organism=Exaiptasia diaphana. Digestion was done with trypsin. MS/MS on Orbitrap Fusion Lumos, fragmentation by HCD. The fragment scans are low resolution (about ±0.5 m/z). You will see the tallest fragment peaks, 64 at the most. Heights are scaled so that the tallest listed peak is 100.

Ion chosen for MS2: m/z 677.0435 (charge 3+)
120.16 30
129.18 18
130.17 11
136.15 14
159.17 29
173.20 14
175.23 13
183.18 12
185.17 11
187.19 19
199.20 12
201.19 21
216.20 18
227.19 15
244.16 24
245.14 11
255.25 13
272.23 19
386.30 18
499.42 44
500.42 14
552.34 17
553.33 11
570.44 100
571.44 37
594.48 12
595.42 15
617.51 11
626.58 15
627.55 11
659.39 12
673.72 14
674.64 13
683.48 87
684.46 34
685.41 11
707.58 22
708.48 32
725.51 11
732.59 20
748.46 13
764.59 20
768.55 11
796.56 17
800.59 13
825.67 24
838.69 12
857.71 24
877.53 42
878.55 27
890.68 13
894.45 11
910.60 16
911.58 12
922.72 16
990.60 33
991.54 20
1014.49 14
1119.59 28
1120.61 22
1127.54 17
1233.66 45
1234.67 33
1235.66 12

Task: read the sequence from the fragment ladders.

Precursor m/z 677.0435, charge 3+, neutral mass 2028.109 Da.

Take water plus a proton (19.018) as the start and read the y series from the C-terminus:
y1 175.23: +156.21 = R
y2 272.23: +97.00 = P
y3 386.30: +114.07 = N
y4 499.42: +113.12 = L/I
y5 570.44: +71.02 = A
y6 683.48: +113.04 = L/I
y7 796.56: +113.08 = L/I
y8 910.60: +114.04 = N
Step from the last y ion to MH+: 1118.52 = residues left unassigned

b ions: N-terminus first, starting mass one proton (1.007):
b2 227.19: +226.18 = perhaps E + P, or L/I + L/I (order unknown)
b ion 552.34: +325.15 = residues left unassigned
b ion 748.46: +196.12 = perhaps P + V (order unknown)
b ion 877.53: +129.07 = E
b ion 990.60: +113.07 = L/I
b ion 1119.59: +128.99 = E
b ion 1233.66: +114.07 = N

From these steps alone: [gap 226.18][gap 325.15][gap 196.12]ELENLLALNPR. I and L are not distinguished.

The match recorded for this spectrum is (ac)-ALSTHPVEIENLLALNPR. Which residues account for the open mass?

(ac)-AL weighs 226.132, for the gap of 226.18.
STH weighs 325.139, for the gap of 325.15.
PV weighs 196.121, for the gap of 196.12.
Peptide mass: 2028.100 Da (calculated).

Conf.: 99%
Fragment assignments:
| m/z | ion |
|---|---|
| 570.44 | y(5) |
| 683.48 | y(6) |
| 1233.66 | b(11) |
| 499.42 | y(4) |
| 877.53 | b(8) |
| 571.44 | y(5) isotope |
| 684.46 | y(6) isotope |
| 990.60 | b(9) |
| 1234.67 | b(11) isotope |
| 1119.59 | b(10) |
| 878.55 | b(8) isotope |
| 1120.61 | b(10) isotope |
| 991.54 | b(9) isotope |
| 272.23 | y(2) |
| 386.30 | y(3) |
| 796.56 | y(7) |
| 552.34 | b(5) |
| 910.60 | y(8) |
| 227.19 | b(2) |
| 500.42 | y(4) isotope |
| 255.25 | y(2)-NH3 |
| 175.23 | y(1) |
| 748.46 | b(7) |
| 199.20 | a(2) |
| 617.51 | b(11)++ |